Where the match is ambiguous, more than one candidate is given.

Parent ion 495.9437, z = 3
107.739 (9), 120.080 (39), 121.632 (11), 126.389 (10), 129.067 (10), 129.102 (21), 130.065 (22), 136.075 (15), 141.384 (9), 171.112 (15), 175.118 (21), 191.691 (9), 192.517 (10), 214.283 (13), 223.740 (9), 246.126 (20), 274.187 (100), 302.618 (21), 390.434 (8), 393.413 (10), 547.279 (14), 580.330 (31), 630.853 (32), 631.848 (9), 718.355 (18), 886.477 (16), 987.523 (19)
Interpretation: GAPTGFTVPIRDVR, 0.90
Modified residues: none
Formula: C66H108N20O19
Calculated monoisotopic mass: 1484.8100 Da
Error: -0.5 ppm
Intensity explained: 45%
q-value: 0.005
Peaks accounted for:
274.187	y_2
120.080	imm. F
630.853	y_11(2+)
580.330	y_10(2+)
175.118	y_1
129.067	b_2

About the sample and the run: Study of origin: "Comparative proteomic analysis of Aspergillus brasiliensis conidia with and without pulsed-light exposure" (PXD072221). Organism(s): Aspergillus brasiliensis CBS 101740. The sample: strain: CBS 101740; material: conidia; treatment: pulsed light; dose: 1.24 J/cm2. Protein digestion was performed with trypsin. Instrument of acquisition: Q Exactive HF.